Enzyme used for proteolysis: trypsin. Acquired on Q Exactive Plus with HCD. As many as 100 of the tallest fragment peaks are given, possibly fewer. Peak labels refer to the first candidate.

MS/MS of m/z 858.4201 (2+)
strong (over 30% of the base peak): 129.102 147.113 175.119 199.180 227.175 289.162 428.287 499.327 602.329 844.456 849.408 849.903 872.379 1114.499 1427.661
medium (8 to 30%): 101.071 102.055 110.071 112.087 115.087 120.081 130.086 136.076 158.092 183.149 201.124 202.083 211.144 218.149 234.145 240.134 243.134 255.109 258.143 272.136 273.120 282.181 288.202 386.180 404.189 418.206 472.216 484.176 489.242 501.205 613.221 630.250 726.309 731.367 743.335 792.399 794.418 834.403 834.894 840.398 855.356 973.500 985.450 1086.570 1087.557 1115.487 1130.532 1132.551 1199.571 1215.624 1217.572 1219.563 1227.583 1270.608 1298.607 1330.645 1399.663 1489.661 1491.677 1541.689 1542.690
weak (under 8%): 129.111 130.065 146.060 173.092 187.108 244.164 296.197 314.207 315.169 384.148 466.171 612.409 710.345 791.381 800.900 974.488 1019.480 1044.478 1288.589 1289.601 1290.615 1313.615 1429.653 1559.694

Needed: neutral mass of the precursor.
Neutral mass = 2 × (m/z − 1.00728) = 1714.826 Da.

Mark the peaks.
175.119 y1 +R | 289.162 y2 +N | 418.206 y3 +E | 489.242 y4 +A | 602.329 y5 +L | 731.367 y6 +E | 844.456 y7 +L | 973.500 y8 +E | 1086.570 y9 +L | 1215.624 y10 +E | 1330.645 y11 +D | 800.900 y13(2+) +NR | 386.180 b3 +[+27.9949]-SNR | 501.205 b4 +D | 630.250 b5 +E | 743.335 b6 +L | 872.379 b7 +E | 985.450 b8 +L | 1114.499 b9 +E | 1227.583 b10 +L | 1298.607 b11 +A | 1427.661 b12 +E | 1541.689 b13 +N | 158.092 y1-NH3 | 272.136 y2-NH3 | 472.216 y4-NH3 | 1313.615 y11-NH3 | 792.399 y13-NH3(2+) | 484.176 b4-NH3 | 613.221 b5-NH3 | 726.309 b6-NH3 | 855.356 b7-NH3 | 202.083 a2 | 1399.663 a12 | 849.408 precursor-H2O(2+) | 849.903 precursor-NH3(2+) | 243.134 internal EL | 102.055 imm. E | 112.087 imm. R-NH3 | 1542.690 b13 iso1

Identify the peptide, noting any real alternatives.
[+27.9949]-SNRDELELELAENR, good

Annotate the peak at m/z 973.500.
m/z 973.500, ion y8, the last 8 residues (ELELAENR), charge 1+.

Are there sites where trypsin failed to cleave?
Total missed: 1 (after R3).

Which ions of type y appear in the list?
y1, y2, y3, y4, y5, y6, y7, y8, y9, y10, y11 and y13.

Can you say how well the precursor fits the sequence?
Error in ppm: +7.8 (calculated m/z 858.4134).